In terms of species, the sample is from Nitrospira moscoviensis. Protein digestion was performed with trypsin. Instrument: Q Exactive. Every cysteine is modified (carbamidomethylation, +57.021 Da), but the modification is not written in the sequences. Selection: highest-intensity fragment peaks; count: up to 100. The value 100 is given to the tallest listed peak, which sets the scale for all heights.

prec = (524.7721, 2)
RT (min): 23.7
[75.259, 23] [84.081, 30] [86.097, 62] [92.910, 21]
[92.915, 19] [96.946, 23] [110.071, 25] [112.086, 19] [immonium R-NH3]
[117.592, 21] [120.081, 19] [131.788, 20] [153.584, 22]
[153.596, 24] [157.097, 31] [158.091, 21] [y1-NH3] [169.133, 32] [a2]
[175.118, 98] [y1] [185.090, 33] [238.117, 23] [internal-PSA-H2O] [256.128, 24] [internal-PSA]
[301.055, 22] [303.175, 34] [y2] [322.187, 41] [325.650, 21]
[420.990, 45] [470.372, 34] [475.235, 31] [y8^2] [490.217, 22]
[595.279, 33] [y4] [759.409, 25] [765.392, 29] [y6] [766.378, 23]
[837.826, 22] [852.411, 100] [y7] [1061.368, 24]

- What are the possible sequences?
  VPSAVYEQR [confident]

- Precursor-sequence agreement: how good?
  By calculation the m/z is 524.7747, which means an error of -5.0 ppm.